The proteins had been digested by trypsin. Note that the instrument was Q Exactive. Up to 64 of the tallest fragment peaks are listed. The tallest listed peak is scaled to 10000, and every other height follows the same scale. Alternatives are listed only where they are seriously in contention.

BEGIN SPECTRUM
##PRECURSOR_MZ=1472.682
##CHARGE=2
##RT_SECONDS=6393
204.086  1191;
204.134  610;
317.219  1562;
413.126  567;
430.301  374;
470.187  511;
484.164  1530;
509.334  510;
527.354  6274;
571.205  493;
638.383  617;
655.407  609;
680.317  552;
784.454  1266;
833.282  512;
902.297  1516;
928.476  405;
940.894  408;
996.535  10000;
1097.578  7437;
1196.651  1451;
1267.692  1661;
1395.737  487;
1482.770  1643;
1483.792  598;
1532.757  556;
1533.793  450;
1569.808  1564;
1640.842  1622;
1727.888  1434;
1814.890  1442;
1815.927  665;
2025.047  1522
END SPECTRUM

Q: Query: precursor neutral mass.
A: 2943.349 Da; that is (m/z − 1.00728) times 2.

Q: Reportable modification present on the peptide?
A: Modifications to report: none.

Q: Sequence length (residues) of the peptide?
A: Its length is 29 residues.

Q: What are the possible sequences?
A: EEGDASEDSPLSSASSQAVTPDEQPILGK 99%

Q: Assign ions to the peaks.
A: 204.134 is y2, 317.219 is y3, 413.126 is b4-18, 430.301 is y4, 470.187 is internal PDEQ, 484.164 is b5-18, 527.354 is y5, 571.205 is b6-18, 638.383 is y6-17, 655.407 is y6, 784.454 is y7, 833.282 is b8, 902.297 is b9-18, 996.535 is y9, 1097.578 is y10, 1196.651 is y11, 1267.692 is y12, 1395.737 is y13, 1482.770 is y14, 1569.808 is y15, 1640.842 is y16, 1727.888 is y17, 1814.890 is y18, 2025.047 is y20

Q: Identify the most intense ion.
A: The ion observed at m/z 996.535 is y9. It represents the last 9 residues (PDEQPILGK), charge 1+.

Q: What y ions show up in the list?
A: y2, y3, y4, y5, y6, y7, y9, y10, y11, y12, y13, y14, y15, y16, y17, y18 and y20.